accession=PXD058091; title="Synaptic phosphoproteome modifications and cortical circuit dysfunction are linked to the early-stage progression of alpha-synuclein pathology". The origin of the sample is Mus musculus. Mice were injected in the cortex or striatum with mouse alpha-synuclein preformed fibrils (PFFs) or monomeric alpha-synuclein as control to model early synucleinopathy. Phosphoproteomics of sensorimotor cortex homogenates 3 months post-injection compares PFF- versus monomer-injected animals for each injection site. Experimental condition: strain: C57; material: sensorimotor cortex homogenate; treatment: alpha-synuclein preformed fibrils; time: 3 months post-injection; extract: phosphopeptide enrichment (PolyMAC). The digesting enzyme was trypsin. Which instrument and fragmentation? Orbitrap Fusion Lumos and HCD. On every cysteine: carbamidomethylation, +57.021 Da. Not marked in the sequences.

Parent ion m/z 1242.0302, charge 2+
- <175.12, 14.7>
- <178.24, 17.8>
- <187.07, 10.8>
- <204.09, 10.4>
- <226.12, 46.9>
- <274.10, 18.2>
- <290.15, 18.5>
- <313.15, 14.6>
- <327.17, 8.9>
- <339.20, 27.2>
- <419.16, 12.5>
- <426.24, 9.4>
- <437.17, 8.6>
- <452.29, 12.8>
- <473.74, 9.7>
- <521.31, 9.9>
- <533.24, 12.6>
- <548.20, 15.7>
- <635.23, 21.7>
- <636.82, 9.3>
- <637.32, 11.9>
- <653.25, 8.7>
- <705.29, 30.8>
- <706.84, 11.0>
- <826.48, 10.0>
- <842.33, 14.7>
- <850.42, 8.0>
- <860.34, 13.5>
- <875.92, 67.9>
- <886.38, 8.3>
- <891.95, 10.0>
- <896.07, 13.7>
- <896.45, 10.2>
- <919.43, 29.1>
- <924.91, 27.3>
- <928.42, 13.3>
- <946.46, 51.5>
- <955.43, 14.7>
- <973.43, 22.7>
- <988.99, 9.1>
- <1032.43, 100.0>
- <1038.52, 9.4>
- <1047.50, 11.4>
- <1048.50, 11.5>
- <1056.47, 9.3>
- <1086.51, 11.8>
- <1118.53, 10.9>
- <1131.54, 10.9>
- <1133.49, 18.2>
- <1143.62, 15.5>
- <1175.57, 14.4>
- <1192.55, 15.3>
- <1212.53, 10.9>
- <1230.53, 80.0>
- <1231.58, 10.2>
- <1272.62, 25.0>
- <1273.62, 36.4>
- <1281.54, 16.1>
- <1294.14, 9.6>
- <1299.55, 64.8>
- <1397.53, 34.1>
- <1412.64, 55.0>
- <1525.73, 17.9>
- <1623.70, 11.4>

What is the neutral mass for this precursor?
2482.046 Da, calculated as (m/z − 1.00728) × 2.

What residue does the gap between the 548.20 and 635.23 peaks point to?
A residue mass of 87.03, that of serine (S), matches the observed gap of 87.03.

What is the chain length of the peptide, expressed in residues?
Residue count: 22.

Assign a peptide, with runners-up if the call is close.
(-17.03)-QSYGESPQLLS(+79.97)PTPTEGDQDDR [0.99]

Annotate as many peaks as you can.
y1 175.12
int GE 187.07
int PQ 226.12
int GES 274.10
y2 290.15
int SPQ 313.15
int PQL 339.20
b4 419.16
int SPQL 426.24
int SYGE 437.17
int PQLL 452.29
y4 533.24
b5 548.20
b6 635.23
y6 705.29
b8-H2O 842.33
b8 860.34
y16-H3PO4++ 875.92
y17-H3PO4++ 919.43
y16++ 924.91
b9-H2O 955.43
b9 973.43
y9 1032.43
b10 1086.51
y10 1133.49
y11-H2O 1212.53
y11 1230.53
y12-H3PO4 1299.55
y12 1397.53
y13-H3PO4 1412.64
y14-H3PO4 1525.73
y14 1623.70

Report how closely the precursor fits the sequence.
m/z calculated: 1242.0159. Resulting error: +11.5 ppm.

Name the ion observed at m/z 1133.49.
The signal at m/z 1133.49 is annotated y10: the last 10 residues (TPTEGDQDDR), charge 1+.

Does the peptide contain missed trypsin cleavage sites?
It has none.